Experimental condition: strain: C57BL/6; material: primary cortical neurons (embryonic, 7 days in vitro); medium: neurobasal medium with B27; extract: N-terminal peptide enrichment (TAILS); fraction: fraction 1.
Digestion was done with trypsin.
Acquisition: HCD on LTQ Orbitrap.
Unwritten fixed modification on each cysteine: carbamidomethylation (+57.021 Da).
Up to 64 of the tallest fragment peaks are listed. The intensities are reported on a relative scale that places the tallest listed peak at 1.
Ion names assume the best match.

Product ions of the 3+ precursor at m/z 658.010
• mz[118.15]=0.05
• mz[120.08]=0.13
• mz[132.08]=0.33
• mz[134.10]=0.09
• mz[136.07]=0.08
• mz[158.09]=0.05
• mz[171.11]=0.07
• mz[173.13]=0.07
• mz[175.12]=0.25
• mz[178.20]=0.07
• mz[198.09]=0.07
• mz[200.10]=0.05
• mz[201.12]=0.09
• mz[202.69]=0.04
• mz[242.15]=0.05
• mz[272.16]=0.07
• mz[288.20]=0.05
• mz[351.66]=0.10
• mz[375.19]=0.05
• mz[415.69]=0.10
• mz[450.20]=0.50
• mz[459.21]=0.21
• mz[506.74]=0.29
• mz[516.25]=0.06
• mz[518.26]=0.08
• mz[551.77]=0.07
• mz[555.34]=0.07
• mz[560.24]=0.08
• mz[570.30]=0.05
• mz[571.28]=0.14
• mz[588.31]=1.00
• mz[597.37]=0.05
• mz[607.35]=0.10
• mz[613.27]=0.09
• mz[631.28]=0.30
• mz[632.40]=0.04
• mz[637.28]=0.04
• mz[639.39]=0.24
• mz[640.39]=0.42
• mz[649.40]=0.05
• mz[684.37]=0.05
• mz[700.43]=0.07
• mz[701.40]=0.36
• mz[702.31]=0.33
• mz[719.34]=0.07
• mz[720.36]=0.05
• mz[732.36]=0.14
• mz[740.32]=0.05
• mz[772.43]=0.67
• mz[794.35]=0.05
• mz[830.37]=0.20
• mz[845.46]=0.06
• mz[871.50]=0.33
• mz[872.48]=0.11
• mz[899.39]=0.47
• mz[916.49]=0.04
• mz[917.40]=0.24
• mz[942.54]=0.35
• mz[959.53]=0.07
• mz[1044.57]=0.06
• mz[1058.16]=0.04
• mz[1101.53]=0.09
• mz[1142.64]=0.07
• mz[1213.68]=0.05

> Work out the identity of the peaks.
175.12 → y(1) +R
588.31 → y(5)
701.40 → y(6) +L
772.43 → y(7) +A
871.50 → y(8) +V
942.54 → y(9) +A
1142.64 → y(11) +SL
560.24 → b(5)
631.28 → b(6) +A
702.31 → b(7) +A
830.37 → b(8) +Q
917.40 → b(9) +S
1101.53 → b(11) +LA
158.09 → y(1)-NH3
570.30 → y(5)-H2O
571.28 → y(5)-NH3
684.37 → y(6)-NH3
613.27 → b(6)-H2O
899.39 → b(9)-H2O
132.08 → a(1)
171.11 → internal AV
173.13 → internal SL-CO
200.10 → internal AQ
201.12 → internal SL
242.15 → internal AVA
272.16 → internal SLA

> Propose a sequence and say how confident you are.
- [+28.0313]-MPSESAAQSLAVALPSQTR (fairly confident, 90%)